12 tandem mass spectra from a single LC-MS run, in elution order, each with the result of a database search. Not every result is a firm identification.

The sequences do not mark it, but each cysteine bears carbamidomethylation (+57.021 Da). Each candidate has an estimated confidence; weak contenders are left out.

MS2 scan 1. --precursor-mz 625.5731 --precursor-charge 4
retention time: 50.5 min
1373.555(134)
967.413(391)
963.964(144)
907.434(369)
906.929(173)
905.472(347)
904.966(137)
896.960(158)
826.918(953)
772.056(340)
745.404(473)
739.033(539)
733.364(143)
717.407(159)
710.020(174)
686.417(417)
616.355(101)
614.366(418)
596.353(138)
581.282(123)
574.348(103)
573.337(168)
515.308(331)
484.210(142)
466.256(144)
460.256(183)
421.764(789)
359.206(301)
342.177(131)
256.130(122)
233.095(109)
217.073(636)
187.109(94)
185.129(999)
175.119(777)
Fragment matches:
175.119: y1+
342.177: y3-NH3+
359.206: y3+
460.256: y4+
573.337: y5+
596.353: b6-H2O+
614.366: b6+
686.417: y6+
717.407: a7+
745.404: b7+
826.918: y14++
906.929: b16++
907.434: b16++ isotope
Assignment: RAIVSSMTPEERENPDLLTPSR selected as M+1 [0.90]

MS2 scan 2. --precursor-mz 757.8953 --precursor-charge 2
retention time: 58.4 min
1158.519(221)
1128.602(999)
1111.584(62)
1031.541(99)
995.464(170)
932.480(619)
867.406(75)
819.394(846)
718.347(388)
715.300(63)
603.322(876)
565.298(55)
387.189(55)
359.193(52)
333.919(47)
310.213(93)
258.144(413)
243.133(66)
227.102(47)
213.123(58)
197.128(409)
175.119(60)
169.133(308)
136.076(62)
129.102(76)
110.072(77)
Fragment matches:
169.133: int PV-CO
175.119: y1+
197.128: int PV
227.102: int EP
243.133: int LE
258.144: b3+
310.213: int PVI
359.193: a4+
387.189: b4+
565.298: b6-H2O+
603.322: y5+
718.347: y6+
819.394: y7+
932.480: y8+
1031.541: y9+
1111.584: y10-NH3+
1128.602: y10+
Assignment: SGLEPVITN[Deamidated]SLNNR [0.98]

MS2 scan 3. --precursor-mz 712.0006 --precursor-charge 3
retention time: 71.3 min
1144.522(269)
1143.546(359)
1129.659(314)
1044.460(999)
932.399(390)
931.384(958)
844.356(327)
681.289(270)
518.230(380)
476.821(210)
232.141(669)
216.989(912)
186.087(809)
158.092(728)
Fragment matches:
158.092: a2+
186.087: b2+
232.141: y2+
518.230: y5+
681.289: y6+
844.356: y7+
931.384: y8+
1044.460: y9+
1143.546: y10+
Assignment: NAIYDN[Deamidated]GNKVLSYYGNDGR [0.75]; or NAIYDNGN[Deamidated]KVLSYYGNDGR [0.10]; or NAIYDNGNKVLSYYGNDGR selected as M+1 [0.05]

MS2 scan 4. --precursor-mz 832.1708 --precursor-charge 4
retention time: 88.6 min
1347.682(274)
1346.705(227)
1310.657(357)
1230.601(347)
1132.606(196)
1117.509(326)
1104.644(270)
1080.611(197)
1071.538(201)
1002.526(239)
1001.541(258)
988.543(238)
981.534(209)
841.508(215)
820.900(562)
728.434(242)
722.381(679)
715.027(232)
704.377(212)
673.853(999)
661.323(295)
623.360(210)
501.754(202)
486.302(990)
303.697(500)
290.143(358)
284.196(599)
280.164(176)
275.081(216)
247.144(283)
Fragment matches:
284.196: int GII
290.143: y2+
501.754: y8++
661.323: y5+
704.377: b6-H2O+
722.381: b6+
1001.541: b9-H2O+
1002.526: b9-NH3+
1117.509: y9+
1230.601: y10+
Assignment: YRLTSTPLSLCNYVQQGIIDNNIKQDDR selected as M+1 [0.50]; or YRLTSTPLSLCN[Deamidated]YVQQGIIDNNIKQDDR [0.05]

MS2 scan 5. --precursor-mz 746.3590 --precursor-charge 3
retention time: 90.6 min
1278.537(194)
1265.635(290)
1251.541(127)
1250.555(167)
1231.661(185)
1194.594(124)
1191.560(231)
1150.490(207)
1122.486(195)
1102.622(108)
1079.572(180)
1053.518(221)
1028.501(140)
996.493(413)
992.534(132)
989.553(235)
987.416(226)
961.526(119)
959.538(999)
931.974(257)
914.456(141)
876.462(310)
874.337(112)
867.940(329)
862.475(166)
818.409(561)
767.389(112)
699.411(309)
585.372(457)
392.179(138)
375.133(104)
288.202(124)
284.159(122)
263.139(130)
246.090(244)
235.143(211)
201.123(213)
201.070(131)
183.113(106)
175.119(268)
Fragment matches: none made
Assignment: none found

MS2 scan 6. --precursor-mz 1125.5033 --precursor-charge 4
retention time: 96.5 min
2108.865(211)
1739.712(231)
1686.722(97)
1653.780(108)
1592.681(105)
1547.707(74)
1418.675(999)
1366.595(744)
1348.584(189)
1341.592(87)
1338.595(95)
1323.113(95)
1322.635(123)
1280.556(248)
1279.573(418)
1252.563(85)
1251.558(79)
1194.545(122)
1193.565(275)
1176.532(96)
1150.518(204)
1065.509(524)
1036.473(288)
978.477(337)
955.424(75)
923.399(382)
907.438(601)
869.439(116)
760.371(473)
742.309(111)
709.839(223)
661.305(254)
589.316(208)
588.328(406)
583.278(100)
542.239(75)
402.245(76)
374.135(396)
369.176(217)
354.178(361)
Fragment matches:
354.178: int PQQ
369.176: int PAAE
374.135: int PEM[Oxidation]
402.245: y3+
583.278: int PQQTQ
588.328: y4+
661.305: b5+
709.839: y12++
760.371: y6+
907.438: y7+
923.399: b7+
978.477: y8+
1036.473: b8+
1065.509: y9+
1150.518: b9+
1176.532: y10-NH3+
1193.565: y10+
1251.558: y22-H2O++
1279.573: b10+
1323.113: y24-NH3++
1338.595: a11+
1348.584: b11-H2O+
1366.595: b11+
1418.675: y12+
1547.707: y13+
1592.681: b13+
1739.712: b14+
Assignment: RQNFDFDLNESPEM[Oxidation]PAAEPQQTQSSSEPQQSAFGDWNLR selected as M+1 [0.65]; or RQNFDFDLNESPEMPSAEPQQTQSSSEPQQSAFGDWNLR selected as M+1 [0.20]

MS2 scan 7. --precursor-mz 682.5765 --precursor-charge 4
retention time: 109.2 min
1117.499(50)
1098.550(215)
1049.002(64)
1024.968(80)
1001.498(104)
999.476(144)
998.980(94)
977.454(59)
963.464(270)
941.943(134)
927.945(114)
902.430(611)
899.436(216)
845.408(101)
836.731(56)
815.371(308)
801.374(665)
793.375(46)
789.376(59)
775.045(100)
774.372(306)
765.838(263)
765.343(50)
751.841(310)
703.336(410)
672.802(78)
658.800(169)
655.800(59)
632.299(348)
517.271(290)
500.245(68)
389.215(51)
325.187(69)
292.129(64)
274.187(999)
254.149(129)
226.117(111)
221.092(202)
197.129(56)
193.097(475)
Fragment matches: none made
Assignment: unknown

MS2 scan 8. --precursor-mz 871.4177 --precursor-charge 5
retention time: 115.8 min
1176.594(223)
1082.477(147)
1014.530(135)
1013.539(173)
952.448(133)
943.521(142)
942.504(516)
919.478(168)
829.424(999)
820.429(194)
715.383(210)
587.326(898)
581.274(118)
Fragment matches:
587.326: y5+
715.383: y6+
829.424: y7+
942.504: y8+
1013.539: y9+
1082.477: b10+
1176.594: y10+
Assignment: IKSFDTGDSMYNSLESASVDAVMDDKAVAQYAINQGQNLR selected as M+1 [0.55]

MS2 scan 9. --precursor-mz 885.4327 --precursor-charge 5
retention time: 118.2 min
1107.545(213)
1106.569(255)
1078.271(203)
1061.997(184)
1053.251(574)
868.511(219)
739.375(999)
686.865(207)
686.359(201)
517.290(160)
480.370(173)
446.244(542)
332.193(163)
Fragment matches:
332.193: y3+
686.359: y11++
686.865: y11++ isotope
739.375: y6+
1106.569: y19++
Assignment: LTSDAQTGHQM[Oxidation]TYQEFDKIAQTLIAQDERYAIPYFNAK selected as M+1 [0.55]

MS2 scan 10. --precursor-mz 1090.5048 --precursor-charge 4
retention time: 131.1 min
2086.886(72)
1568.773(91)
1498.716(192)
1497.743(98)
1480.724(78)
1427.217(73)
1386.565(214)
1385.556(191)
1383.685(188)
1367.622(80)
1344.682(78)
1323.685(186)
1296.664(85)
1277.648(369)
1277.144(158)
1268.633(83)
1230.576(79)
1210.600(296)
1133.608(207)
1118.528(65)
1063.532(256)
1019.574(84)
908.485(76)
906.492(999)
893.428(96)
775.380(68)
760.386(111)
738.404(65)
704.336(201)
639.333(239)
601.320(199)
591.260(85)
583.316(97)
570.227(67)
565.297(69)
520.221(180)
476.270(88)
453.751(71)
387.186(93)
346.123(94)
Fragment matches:
346.123: int TED
453.751: y8++
476.270: y4+
520.221: int PMYQ
591.260: int PMYQA
639.333: y5+
738.404: y6+
906.492: y8+
1019.574: y9+
1133.608: y10+
1296.664: y11+
1386.565: b12+
1480.724: y13-NH3+
1497.743: y13+
1568.773: y14+
2086.886: b18+
Assignment: DFDGYKPNNYGN[Deamidated]IETEDIPMYQALANSYNIPAVYTLDK selected as M+1 [0.35]; or DFDGYKPNN[Deamidated]YGNIETEDIPMYQALANSYNIPAVYTLDK selected as M+1 [0.25]; or DFDGYKPN[Deamidated]NYGNIETEDIPMYQALANSYNIPAVYTLDK selected as M+1 [0.25]

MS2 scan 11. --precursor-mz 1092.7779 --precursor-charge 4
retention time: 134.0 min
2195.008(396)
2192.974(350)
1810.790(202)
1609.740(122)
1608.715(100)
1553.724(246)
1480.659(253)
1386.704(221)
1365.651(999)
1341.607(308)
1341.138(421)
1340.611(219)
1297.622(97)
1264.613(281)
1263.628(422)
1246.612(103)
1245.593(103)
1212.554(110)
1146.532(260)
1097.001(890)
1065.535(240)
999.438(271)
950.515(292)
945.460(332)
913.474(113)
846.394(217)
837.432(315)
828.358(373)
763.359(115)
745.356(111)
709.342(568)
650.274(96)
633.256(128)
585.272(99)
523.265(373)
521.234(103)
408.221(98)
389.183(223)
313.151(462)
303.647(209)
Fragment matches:
313.151: int PNT
389.183: int SGIM
521.234: b5+
523.265: y4+
633.256: b6-NH3+
650.274: b6+
709.342: y5+
745.356: b7-H2O+
763.359: b7+
837.432: y6+
846.394: b8-H2O+
945.460: b9-H2O+
950.515: y7+
1065.535: y8+
1097.001: y18++
1146.532: y19++
1245.593: b12-H2O+
1246.612: b12-NH3+
1263.628: b12+
1340.611: y23++
1365.651: y11+
1480.659: y12+
1608.715: y13+
1810.790: y15+
2192.974: y18+
Assignment: SATNFEITVSNVPNTISGIMVPVWSDQN[Deamidated]GQDDIKWYNAR [0.45]; or SATNFELTVSNVPNTISGIMVPVWSDQN[Deamidated]GQDDIKWYNAR [0.45]

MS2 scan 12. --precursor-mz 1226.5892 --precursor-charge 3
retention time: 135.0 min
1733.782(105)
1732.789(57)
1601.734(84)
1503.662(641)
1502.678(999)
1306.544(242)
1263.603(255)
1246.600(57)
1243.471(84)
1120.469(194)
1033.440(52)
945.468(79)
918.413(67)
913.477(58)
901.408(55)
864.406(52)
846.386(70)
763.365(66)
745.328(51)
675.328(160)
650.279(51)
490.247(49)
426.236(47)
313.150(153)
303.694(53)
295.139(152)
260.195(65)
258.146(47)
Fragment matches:
260.195: y2+
295.139: int PNT-H2O
313.150: int PNT
426.236: int PNTI
490.247: y4+
650.279: b6+
675.328: y6+
763.365: b7+
846.386: b8-H2O+
864.406: b8+
918.413: y8+
945.468: b9-H2O+
1033.440: y9+
1120.469: y10+
1246.600: b12-NH3+
1263.603: b12+
1306.544: y11+
1502.678: y13+
1601.734: y14+
1732.789: y15+
1733.782: y15+ isotope
Assignment: SATNFEITVSNVPNTISGIMVPVWSDQN[Deamidated]GQDDIK [0.75]; or SATNFEITVSNVPNTISGIMVPVWSDQ[Deamidated]NGQDDIK [0.05]; or SATNFELTVSNVPNTISGIMVPVWSDQ[Deamidated]NGQDDIK [0.05]

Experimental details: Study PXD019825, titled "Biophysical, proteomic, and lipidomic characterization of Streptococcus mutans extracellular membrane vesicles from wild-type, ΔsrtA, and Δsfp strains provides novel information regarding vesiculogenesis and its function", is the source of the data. The sample originates from Streptococcus mutans serotype C. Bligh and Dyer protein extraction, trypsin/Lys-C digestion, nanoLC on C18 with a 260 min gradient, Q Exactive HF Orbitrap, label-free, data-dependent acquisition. Sample details: material: cytoplasmic membrane; medium: Terleckyj defined medium; genotype: sfp deletion. Protease: trypsin. The instrument used was Q Exactive HF.